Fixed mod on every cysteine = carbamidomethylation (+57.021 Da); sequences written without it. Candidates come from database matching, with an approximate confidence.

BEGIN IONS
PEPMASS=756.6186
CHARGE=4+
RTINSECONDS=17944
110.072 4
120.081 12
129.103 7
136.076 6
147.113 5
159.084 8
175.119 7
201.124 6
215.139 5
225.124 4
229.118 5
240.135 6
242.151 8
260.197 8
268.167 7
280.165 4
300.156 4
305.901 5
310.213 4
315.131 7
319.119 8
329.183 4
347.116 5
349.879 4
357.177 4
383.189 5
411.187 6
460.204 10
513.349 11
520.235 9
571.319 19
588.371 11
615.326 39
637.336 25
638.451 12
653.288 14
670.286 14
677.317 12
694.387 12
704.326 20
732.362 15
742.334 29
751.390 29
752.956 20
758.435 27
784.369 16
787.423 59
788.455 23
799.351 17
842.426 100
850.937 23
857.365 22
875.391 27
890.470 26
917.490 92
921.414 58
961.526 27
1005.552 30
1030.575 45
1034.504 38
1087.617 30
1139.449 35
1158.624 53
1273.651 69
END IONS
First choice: EKEFEETMDALQADIDQLEAEKAELK
Chance of being right: 90%
Monoisotopic mass: 3022.4329 Da
Precursor mass error: +4.1 ppm
Share of listed intensity explained: 47%
Cleavages seen: 11 of 25
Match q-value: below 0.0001
Protein match: Dynactin subunit 1 (DCTN1, Q14203)
Location: 1009-1034
Taxon: Homo sapiens
Precursor neutral mass: 3022.445 Da
Assigned peaks: 147.11: y1, 260.20: y2, 588.37: y5, 788.46: y7, 917.49: y8, 1030.58: y9, 1158.62: y10, 1273.65: y11, 637.34: y11 2+, 751.39: y13 2+, 850.94: y15 2+, 1139.45: b9, 129.10: y1-H2O, 842.43: y15-NH3 2+, 240.14: b2-H2O, 653.29: b11-H2O 2+, 201.12: internal DI-CO, 229.12: internal DI, 242.15: internal LQ, 300.16: internal DAL, 315.13: internal QAD, 329.18: internal AEK, 357.18: internal IDQ, 120.08: immonium F

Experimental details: Species in the dataset: Homo sapiens and Toxoplasma gondii RH. Sample details: strain: RH AP2XII-1 mAID / AP2XI-2 mAID; material: infected human foreskin fibroblast cells; genotype: AP2XII-1 and AP2XI-2 conditional double knockdown (auxin-inducible degron); treatment: indole-3-acetic acid (AP2 depletion); time: 48 h; medium: DMEM with 10% fetal bovine serum. The protease used was trypsin. Spectra were acquired on Q Exactive HF.